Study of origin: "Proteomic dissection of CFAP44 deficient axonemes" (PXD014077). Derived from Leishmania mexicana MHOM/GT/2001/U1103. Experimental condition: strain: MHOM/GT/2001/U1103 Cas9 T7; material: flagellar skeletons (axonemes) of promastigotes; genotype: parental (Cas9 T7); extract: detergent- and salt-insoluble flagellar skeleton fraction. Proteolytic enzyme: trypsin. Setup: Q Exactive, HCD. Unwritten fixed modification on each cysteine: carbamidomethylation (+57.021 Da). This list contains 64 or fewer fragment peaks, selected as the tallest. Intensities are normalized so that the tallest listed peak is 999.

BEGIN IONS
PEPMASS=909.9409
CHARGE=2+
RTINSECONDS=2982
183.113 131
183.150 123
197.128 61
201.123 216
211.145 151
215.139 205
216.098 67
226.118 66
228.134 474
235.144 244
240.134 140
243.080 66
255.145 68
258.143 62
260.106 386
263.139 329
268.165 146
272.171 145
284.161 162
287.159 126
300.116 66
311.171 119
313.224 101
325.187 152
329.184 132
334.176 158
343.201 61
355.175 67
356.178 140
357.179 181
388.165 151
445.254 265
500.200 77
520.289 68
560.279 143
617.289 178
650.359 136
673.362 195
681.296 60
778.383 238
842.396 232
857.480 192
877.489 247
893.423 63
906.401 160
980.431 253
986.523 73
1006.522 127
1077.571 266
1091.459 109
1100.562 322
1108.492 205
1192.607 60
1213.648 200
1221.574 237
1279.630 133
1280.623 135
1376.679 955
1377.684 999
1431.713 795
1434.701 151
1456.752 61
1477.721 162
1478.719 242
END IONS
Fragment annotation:
- 445.254: y(4)
- 560.279: y(5) +D
- 673.362: y(6) +L
- 857.480: y(8) +AI
- 986.523: y(9) +E
- 1100.562: y(10) +N
- 1213.648: y(11) +I
- 1456.752: y(13) +NE
- 216.098: b(2) +NT
Best hit: NTM(ox)NEINEAILDAQAR (0.90)
PTMs: oxidation on M3
Monoisotopic mass: 1817.8578 Da
Bond coverage: 9 of 15